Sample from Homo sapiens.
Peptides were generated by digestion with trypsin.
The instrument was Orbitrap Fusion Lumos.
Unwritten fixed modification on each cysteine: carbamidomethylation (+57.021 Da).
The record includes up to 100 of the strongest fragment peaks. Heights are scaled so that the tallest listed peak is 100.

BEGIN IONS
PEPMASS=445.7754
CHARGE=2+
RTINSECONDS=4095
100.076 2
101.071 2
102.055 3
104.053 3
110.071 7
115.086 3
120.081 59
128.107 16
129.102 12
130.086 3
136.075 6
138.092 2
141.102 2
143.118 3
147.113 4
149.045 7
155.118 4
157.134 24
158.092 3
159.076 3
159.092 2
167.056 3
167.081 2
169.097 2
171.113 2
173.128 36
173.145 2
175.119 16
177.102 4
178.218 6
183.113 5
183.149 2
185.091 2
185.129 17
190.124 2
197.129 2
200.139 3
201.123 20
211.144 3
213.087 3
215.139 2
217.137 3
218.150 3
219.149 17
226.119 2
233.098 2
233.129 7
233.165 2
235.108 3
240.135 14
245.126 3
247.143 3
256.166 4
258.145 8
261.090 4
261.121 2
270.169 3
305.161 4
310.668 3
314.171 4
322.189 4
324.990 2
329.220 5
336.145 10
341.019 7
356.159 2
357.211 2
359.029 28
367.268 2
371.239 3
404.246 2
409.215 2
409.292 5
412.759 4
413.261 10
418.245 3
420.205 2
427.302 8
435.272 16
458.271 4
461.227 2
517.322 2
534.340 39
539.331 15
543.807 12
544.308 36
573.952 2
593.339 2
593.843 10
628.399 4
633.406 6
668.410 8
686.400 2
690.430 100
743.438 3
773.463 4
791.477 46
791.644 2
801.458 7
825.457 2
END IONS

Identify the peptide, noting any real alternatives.
VTGVVLFR
Match confidence: 99%

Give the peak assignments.
mz,ion
120.081,imm F
158.092,y1-NH3
159.076,TG internal
173.128,a2
175.119,y1
183.113,b2-H2O
201.123,b2
240.135,b3-H2O
256.166,GVV internal
258.145,b3
305.161,y2-NH3
322.189,y2
329.220,a4
357.211,b4
418.245,y3-NH3
435.272,y3
534.340,y4
633.406,y5
690.430,y6
773.463,y7-H2O
791.477,y7

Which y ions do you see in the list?
y1, y2, y3, y4, y5, y6 and y7.